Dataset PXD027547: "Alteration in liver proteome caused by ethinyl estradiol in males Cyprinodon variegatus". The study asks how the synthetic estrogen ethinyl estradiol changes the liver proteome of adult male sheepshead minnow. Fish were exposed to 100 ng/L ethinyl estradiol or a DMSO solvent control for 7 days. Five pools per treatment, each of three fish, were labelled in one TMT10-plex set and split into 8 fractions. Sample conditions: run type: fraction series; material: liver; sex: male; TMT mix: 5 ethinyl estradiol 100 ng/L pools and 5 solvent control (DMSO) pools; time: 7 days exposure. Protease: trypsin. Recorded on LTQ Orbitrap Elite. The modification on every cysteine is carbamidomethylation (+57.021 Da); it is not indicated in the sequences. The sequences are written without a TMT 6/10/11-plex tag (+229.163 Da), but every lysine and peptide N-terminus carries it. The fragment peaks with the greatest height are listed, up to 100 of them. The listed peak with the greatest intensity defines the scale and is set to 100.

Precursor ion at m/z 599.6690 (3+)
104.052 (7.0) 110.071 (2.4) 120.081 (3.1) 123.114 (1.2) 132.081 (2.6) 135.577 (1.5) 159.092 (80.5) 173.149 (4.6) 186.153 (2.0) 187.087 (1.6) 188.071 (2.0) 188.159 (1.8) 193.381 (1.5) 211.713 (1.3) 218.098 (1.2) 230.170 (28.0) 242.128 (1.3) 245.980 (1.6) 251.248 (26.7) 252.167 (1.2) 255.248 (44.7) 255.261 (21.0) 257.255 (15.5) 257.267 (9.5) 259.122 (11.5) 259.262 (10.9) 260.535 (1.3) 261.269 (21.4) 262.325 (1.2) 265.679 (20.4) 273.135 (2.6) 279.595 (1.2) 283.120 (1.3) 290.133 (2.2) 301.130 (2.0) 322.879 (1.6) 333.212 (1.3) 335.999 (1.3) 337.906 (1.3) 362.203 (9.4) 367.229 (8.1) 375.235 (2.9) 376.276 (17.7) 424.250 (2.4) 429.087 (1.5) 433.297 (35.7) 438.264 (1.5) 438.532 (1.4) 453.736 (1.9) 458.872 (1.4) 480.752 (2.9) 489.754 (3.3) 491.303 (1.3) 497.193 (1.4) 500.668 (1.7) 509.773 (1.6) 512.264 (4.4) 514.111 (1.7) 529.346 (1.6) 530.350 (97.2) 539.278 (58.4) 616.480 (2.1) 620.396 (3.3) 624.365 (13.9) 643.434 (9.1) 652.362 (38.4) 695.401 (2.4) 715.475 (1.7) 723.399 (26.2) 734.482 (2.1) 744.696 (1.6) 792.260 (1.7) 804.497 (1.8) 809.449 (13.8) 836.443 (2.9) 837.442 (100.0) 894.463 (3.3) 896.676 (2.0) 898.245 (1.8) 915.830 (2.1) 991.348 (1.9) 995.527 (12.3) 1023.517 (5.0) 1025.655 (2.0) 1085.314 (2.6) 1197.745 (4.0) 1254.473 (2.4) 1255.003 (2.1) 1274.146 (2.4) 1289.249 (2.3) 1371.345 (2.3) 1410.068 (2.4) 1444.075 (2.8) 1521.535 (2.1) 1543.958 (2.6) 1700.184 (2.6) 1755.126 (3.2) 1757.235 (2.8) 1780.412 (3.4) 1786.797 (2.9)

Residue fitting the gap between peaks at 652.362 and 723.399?
Observed difference: 71.037. Matching residue: alanine (A). Residue mass: 71.037.

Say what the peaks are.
{"immonium M": 104.052, "immonium H": 110.071, "immonium W": 159.092, "tag ion": 230.170, "y3++": 265.679, "int(NW-CO)": 273.135, "int(NW)": 301.130, "b5++": 362.203, "b1": 367.229, "y1": 376.276, "b2": 424.250, "y2": 433.297, "b7++": 512.264, "y3": 530.350, "b3": 539.278, "a4": 624.365, "y4": 643.434, "b4": 652.362, "a5": 695.401, "b5": 723.399, "a6": 809.449, "b6": 837.442, "a7": 995.527, "b7": 1023.517}

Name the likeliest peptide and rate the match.
HGDLANWMIPGK
Confidence: 99%

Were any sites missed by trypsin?
None were missed.

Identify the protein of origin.
Succinyl-CoA:3-ketoacid-coenzyme A transferase (A0A3Q2CU35), residues 416 to 427; number of other genes with the same peptide: 1.

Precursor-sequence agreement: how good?
The deviation from the calculated m/z of 599.6676 is +2.4 ppm.